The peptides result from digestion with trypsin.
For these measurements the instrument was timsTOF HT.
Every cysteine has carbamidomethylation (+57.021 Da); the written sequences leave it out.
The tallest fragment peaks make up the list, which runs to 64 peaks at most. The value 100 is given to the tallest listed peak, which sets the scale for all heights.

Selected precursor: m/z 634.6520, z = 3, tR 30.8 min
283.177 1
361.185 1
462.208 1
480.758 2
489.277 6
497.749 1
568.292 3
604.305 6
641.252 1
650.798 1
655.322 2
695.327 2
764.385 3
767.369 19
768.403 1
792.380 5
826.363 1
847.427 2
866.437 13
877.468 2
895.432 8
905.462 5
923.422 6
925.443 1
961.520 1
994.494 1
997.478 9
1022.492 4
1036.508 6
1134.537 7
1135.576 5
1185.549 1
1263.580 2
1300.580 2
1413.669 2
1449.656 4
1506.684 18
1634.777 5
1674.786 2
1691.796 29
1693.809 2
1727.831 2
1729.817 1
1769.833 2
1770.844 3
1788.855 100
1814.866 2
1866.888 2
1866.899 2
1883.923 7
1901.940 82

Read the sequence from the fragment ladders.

Precursor m/z 634.6520, charge 3+, neutral mass 1900.934 Da.

Stepping through the y ions from the C-terminus, beginning from water plus a proton (19.018):
y(n) 361.185: +342.167 = a gap, perhaps R + W
y(n) 489.277: +128.092 = K
y(n) 604.305: +115.028 = D
y(n) 767.369: +163.064 = Y
y(n) 866.437: +99.068 = V
y(n) 997.478: +131.041 = M
y(n) 1134.537: +137.059 = H
y(n) 1263.580: +129.043 = E
y(n) 1449.656: +186.076 = W
y(n) 1506.684: +57.028 = G
y(n) 1634.777: +128.093 = K
y(n) 1691.796: +57.019 = G
y(n) 1788.855: +97.059 = P
MH+ exceeds the last y ion by 113.09, corresponding to L/I

b-ion series, N-terminus onward, starting at 1.007 (a proton):
b(n) 768.403: +767.396 = a gap, left open
b(n) 905.462: +137.059 = H
b(n) 1036.508: +131.046 = M
b(n) 1135.576: +99.068 = V
b(n) 1413.669: +278.093 = a gap, perhaps D + Y, or F + M, or M + M(+15.99)
b(n) 1727.831: +314.162 = a gap, perhaps K + W
From the last b ion to the whole peptide (MH+, less water): 156.10 = R

Between the cleavages of b 1727.831 and y 361.185, by the precursor mass: 186.07 = a gap, perhaps W, or A + D, or E + G

From these steps alone: LPGKGWEHMVYDK[186.07 Da]R. I and L are not distinguished.

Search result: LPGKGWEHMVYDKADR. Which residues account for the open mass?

Gap 186.07 -> AD (186.064)
The peptide's calculated mass is 1900.925 Da.

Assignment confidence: almost certain, 99%
Peak labels: 1788.86 y15, 1901.94 p, 1691.80 y14, 767.37 y6, 1506.68 y12, 866.44 y7, 997.48 y8, 1134.54 y9, 604.31 y5, 489.28 y4, 1036.51 b9, 905.46 b8, 1135.58 b10, 1634.78 y13, 1449.66 y11, 1770.84 y15-H2O, 568.29 b10^2, 877.47 a8, 1413.67 b12, 1263.58 y10, 1727.83 b15, 1674.79 y14-NH3, 655.32 internal PGKGWE, 361.19 y3, 283.18 internal PGK, 768.40 b7